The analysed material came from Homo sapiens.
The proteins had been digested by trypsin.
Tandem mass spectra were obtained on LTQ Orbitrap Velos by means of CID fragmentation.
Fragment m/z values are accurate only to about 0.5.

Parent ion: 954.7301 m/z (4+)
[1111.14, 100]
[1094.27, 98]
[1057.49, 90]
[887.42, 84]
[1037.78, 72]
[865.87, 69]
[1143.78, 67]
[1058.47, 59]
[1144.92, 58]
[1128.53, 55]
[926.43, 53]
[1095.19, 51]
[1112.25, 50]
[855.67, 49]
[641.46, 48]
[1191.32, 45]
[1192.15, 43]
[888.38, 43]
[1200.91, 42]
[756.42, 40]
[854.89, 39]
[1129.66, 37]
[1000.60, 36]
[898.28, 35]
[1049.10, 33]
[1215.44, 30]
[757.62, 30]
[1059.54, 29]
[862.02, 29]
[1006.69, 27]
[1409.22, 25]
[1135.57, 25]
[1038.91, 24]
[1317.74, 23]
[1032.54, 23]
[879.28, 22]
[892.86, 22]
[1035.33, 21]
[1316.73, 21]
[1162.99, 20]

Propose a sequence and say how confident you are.
DLEKWQNNLLPSRQFGFIVLTTSAGIMDHEEAR
Match probability: 99%

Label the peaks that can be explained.
- 1094.27: b18 2+
- 1057.49: y9
- 887.42: y7
- 1037.78: b17 2+
- 1143.78: b19 2+
- 1058.47: y9 M+1
- 1128.53: y10
- 641.46: y5
- 1191.32: b31 3+ or b20-H2O 2+
- 888.38: y7 M+1
- 756.42: y6
- 854.89: y23 3+
- 1129.66: y10 M+1
- 1000.60: y8
- 1049.10: y28 3+
- 862.02: b14 2+
- 1409.22: b25 2+
- 892.86: y24 3+
- 1316.73: y12

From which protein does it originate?
Small ribosomal subunit protein uS8 (RPS15A, P62244), residues 85 to 117.